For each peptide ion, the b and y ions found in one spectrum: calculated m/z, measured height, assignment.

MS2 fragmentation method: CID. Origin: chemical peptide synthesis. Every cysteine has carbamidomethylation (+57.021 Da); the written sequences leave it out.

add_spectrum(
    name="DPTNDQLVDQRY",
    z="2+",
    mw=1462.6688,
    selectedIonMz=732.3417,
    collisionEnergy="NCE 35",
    msms=[(314.135, 0.05, "b3"), (338.182, 0.13, "y2"), (397.214, 0.04, "y6²⁺"), (428.178, 0.11, "b4"), (461.243, 0.13, "y7²⁺"), (466.241, 0.65, "y3"), (518.757, 0.03, "y8²⁺"), (543.205, 0.27, "b5"), (581.268, 1.00, "y4"), (626.302, 0.13, "y10²⁺"), (641.805, 0.30, "b11²⁺"), (671.263, 0.23, "b6"), (674.828, 0.34, "y11²⁺"), (680.336, 0.53, "y5"), (784.347, 0.31, "b7"), (793.420, 0.33, "y6"), (883.416, 0.69, "b8"), (921.479, 0.27, "y7"), (998.443, 0.30, "b9"), (1036.506, 0.17, "y8"), (1126.501, 0.08, "b10"), (1150.549, 0.18, "y9"), (1251.596, 0.03, "y10"), (1348.649, 0.01, "y11")]
)

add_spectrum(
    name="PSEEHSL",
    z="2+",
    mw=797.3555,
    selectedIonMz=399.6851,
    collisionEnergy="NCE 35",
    msms=[(132.102, 0.03, "y1"), (185.092, 0.14, "b2"), (219.134, 0.38, "y2"), (290.622, 0.28, "b5²⁺"), (307.643, 0.04, "y5²⁺"), (314.135, 0.09, "b3"), (334.138, 0.81, "b6²⁺"), (351.159, 0.03, "y6²⁺"), (356.193, 1.00, "y3"), (443.177, 0.03, "b4"), (485.235, 0.14, "y4"), (580.236, 0.49, "b5"), (614.278, 0.27, "y5"), (667.268, 0.06, "b6"), (701.310, 0.59, "y6")]
)

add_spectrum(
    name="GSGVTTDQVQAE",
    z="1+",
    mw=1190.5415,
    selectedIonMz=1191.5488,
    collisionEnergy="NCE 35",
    msms=[(347.156, 0.01, "y3"), (446.225, 0.03, "y4"), (574.283, 0.08, "y5"), (618.273, 0.03, "b7"), (689.310, 0.05, "y6"), (746.332, 0.16, "b8"), (790.358, 0.04, "y7"), (845.400, 0.68, "b9"), (891.405, 0.16, "y8"), (973.458, 0.57, "b10"), (990.474, 0.08, "y9"), (1044.496, 1.00, "b11"), (1047.495, 0.12, "y10")]
)

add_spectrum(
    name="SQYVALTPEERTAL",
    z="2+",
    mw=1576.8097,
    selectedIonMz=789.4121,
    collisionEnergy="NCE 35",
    msms=[(379.161, 0.08, "b3"), (460.288, 0.06, "y4"), (478.230, 0.07, "b4"), (549.267, 0.10, "b5"), (550.801, 0.02, "y10²⁺"), (589.330, 0.05, "y5"), (662.351, 0.19, "b6"), (681.867, 0.05, "y12²⁺"), (688.346, 0.06, "b12²⁺"), (718.373, 0.04, "y6"), (723.865, 0.35, "b13²⁺"), (745.896, 0.20, "y13²⁺"), (763.398, 0.37, "b7"), (815.426, 1.00, "y7"), (916.473, 0.66, "y8"), (1029.557, 0.26, "y9"), (1100.595, 0.32, "y10"), (1118.536, 0.02, "b10"), (1199.663, 0.08, "y11"), (1274.638, 0.02, "b11"), (1362.726, 0.05, "y12")]
)

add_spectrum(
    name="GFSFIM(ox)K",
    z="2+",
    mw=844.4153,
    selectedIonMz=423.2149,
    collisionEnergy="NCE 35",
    msms=[(205.097, 0.12, "b2"), (292.129, 0.02, "b3"), (294.148, 0.01, "y2"), (394.704, 1.00, "y6²⁺"), (407.232, 0.03, "y3"), (554.301, 0.03, "y4"), (641.333, 0.42, "y5"), (699.317, 0.02, "b6"), (788.401, 0.02, "y6")]
)

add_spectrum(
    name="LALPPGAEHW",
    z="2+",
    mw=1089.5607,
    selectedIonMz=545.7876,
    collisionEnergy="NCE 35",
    msms=[(185.128, 0.14, "b2"), (205.097, 0.07, "y1"), (298.213, 0.23, "b3"), (342.156, 0.03, "y2"), (395.265, 0.02, "b4"), (397.185, 0.62, "y7²⁺"), (443.743, 0.05, "b9²⁺"), (453.727, 0.57, "y8²⁺"), (471.199, 0.01, "y3"), (489.246, 0.01, "y9²⁺"), (492.318, 0.02, "b5"), (599.257, 0.01, "y5"), (696.310, 0.08, "y6"), (793.363, 1.00, "y7"), (886.478, 0.05, "b9"), (906.447, 0.08, "y8")]
)

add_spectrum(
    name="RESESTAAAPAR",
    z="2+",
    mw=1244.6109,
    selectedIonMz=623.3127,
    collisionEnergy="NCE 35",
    msms=[(286.151, 0.03, "b2"), (343.209, 0.16, "y3"), (373.183, 0.06, "b3"), (414.246, 0.16, "y4"), (416.693, 0.06, "b8²⁺"), (485.283, 0.22, "y5"), (500.738, 0.06, "b10²⁺"), (502.226, 0.34, "b4"), (545.262, 0.16, "y11²⁺"), (556.320, 0.12, "y6"), (589.258, 0.12, "b5"), (657.368, 0.12, "y7"), (690.305, 0.03, "b6"), (744.400, 0.62, "y8"), (761.342, 0.09, "b7"), (832.380, 0.28, "b8"), (873.442, 0.12, "y9"), (903.417, 1.00, "b9"), (960.474, 0.28, "y10"), (1000.469, 0.06, "b10"), (1071.506, 0.47, "b11"), (1089.517, 0.44, "y11")]
)

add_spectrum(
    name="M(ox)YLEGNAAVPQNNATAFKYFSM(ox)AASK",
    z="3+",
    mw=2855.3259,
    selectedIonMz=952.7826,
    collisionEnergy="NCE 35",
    msms=[(311.106, 0.04, "b2"), (424.190, 0.19, "b3"), (553.233, 0.12, "b4"), (598.294, 0.04, "y10²⁺"), (610.254, 0.08, "b5"), (684.337, 0.04, "y12²⁺"), (719.855, 0.04, "y13²⁺"), (724.297, 0.08, "b6"), (757.355, 0.12, "y7"), (776.877, 0.08, "y14²⁺"), (795.334, 0.15, "b7"), (833.898, 0.19, "y15²⁺"), (866.371, 0.15, "b8"), (897.928, 0.23, "y16²⁺"), (920.418, 0.58, "y8"), (965.440, 0.19, "b9"), (995.988, 0.85, "y18²⁺"), (1031.507, 1.00, "y19²⁺"), (1048.513, 0.08, "y9"), (1050.496, 0.08, "b19²⁺"), (1067.025, 0.50, "y20²⁺"), (1124.047, 0.12, "y21²⁺"), (1152.557, 0.96, "y22²⁺"), (1195.582, 0.12, "y10"), (1217.079, 0.81, "y23²⁺"), (1266.619, 0.08, "y11"), (1273.621, 0.38, "y24²⁺"), (1304.594, 0.04, "b12"), (1367.666, 0.08, "y12")]
)

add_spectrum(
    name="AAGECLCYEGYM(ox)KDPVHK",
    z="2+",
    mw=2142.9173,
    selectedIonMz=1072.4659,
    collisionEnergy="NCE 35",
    msms=[(383.240, 0.02, "y3"), (480.293, 0.80, "y4"), (489.176, 0.03, "b5"), (595.320, 0.17, "y5"), (602.260, 0.03, "b6"), (723.415, 0.08, "y6"), (762.291, 0.10, "b7"), (775.310, 0.02, "b13²⁺"), (828.381, 0.05, "y13²⁺"), (870.450, 0.10, "y7"), (908.397, 0.19, "y14²⁺"), (925.354, 0.22, "b8"), (930.884, 0.06, "b16²⁺"), (972.918, 0.04, "y15²⁺"), (999.413, 0.80, "b17²⁺"), (1001.429, 0.16, "y16²⁺"), (1033.514, 0.07, "y8"), (1036.947, 0.16, "y17²⁺"), (1054.397, 0.94, "b9"), (1090.535, 0.22, "y9"), (1111.418, 0.02, "b10"), (1219.578, 0.16, "y10"), (1274.482, 0.12, "b11"), (1382.641, 0.19, "y11"), (1421.517, 0.06, "b12"), (1542.672, 0.08, "y12"), (1549.612, 0.08, "b13"), (1655.756, 0.05, "y13"), (1664.639, 1.00, "b14"), (1860.760, 0.30, "b16")]
)

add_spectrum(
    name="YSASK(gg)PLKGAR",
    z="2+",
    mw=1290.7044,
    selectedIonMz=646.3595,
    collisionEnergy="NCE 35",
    msms=[(246.156, 0.02, "y2"), (251.103, 0.02, "b2"), (303.178, 0.21, "y3"), (321.208, 0.02, "y6²⁺"), (322.140, 0.02, "b3"), (409.172, 0.04, "b4"), (431.272, 0.11, "y4"), (442.277, 0.12, "y7²⁺"), (485.793, 0.44, "y8²⁺"), (495.274, 0.01, "b8²⁺"), (521.312, 0.87, "y9²⁺"), (523.785, 0.01, "b9²⁺"), (544.357, 0.06, "y5"), (559.304, 0.03, "b10²⁺"), (564.828, 0.49, "y10²⁺"), (641.409, 1.00, "y6"), (651.310, 0.03, "b5"), (748.362, 0.02, "b6"), (861.446, 0.05, "b7"), (883.547, 0.17, "y7"), (970.579, 0.13, "y8"), (989.541, 0.04, "b8"), (1041.616, 0.11, "y9"), (1046.563, 0.02, "b9"), (1117.600, 0.04, "b10"), (1128.648, 0.01, "y10")]
)

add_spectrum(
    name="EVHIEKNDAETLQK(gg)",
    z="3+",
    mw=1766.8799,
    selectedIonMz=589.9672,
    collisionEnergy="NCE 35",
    msms=[(183.592, 0.02, "b3²⁺"), (229.118, 0.05, "b2"), (240.134, 0.04, "b4²⁺"), (261.156, 1.00, "y1"), (302.177, 0.05, "y4²⁺"), (304.656, 0.01, "b5²⁺"), (366.177, 0.15, "b3"), (368.703, 0.03, "b6²⁺"), (389.214, 0.21, "y2"), (402.217, 0.04, "y6²⁺"), (425.725, 0.08, "b7²⁺"), (459.730, 0.09, "y7²⁺"), (479.261, 0.09, "b4"), (483.238, 0.25, "b8²⁺"), (502.298, 0.25, "y3"), (516.751, 0.42, "y8²⁺"), (518.757, 0.11, "b9²⁺"), (580.799, 0.90, "y9²⁺"), (583.278, 0.10, "b10²⁺"), (603.346, 0.28, "y4"), (608.304, 0.12, "b5"), (633.802, 0.26, "b11²⁺"), (645.320, 0.34, "y10²⁺"), (690.344, 0.37, "b12²⁺"), (701.862, 0.37, "y11²⁺"), (732.389, 0.30, "y5"), (736.399, 0.31, "b6"), (754.373, 0.70, "b13²⁺"), (770.392, 0.26, "y12²⁺"), (803.426, 0.19, "y6"), (819.926, 0.11, "y13²⁺"), (850.442, 0.02, "b7"), (918.453, 0.22, "y7"), (965.469, 0.02, "b8"), (1032.496, 0.16, "y8"), (1036.506, 0.02, "b9"), (1165.548, 0.02, "b10")]
)